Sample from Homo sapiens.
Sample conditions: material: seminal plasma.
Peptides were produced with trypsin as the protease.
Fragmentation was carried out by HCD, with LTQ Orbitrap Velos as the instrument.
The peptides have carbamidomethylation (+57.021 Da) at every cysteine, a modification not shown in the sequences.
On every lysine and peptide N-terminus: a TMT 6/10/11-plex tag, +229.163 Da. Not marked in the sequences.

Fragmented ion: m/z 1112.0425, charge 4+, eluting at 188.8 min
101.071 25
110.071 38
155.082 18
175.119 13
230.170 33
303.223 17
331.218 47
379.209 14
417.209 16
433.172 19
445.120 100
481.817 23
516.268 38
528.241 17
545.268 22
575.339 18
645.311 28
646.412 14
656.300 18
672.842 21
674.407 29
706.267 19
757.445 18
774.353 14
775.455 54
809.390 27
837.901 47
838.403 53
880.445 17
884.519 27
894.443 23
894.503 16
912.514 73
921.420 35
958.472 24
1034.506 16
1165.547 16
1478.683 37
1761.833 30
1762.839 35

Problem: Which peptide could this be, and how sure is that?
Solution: TPFVTHPGYDTGN(+0.98)GIQLPGTSGQQPSVGQQMIFEEHGFR - 90%

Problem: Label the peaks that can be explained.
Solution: y1 175.119, y3 379.209, y4 516.268, y5 645.311, y6 774.353, y7 921.420, y8 1034.506, y9 1165.547, y12 1478.683, y15 1761.833, b1 331.218, b3 575.339, b4 674.407, b5 775.455, b6 912.514, b10++ 672.842, b13++ 809.390, b14++ 837.901, b15++ 894.443, b16++ 958.472, b5-H2O 757.445, b6-H2O 894.503, a1 303.223, a4 646.412, a6 884.519, internal-PG 155.082, internal-PGYD 433.172, internal-PGTSGQ 528.241, imm(Q) 101.071, imm(H) 110.071, cleaved tag 230.170, b14++ 13C 838.403, y15 13C 1762.839

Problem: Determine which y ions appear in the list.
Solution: y1, y3, y4, y5, y6, y7, y8, y9, y12 and y15.

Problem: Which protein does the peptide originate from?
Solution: Fibronectin (FN1, P02751), residues 2111 to 2149.

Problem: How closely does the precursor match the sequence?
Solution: The error is +0.5 ppm relative to the theoretical m/z of 1112.0419.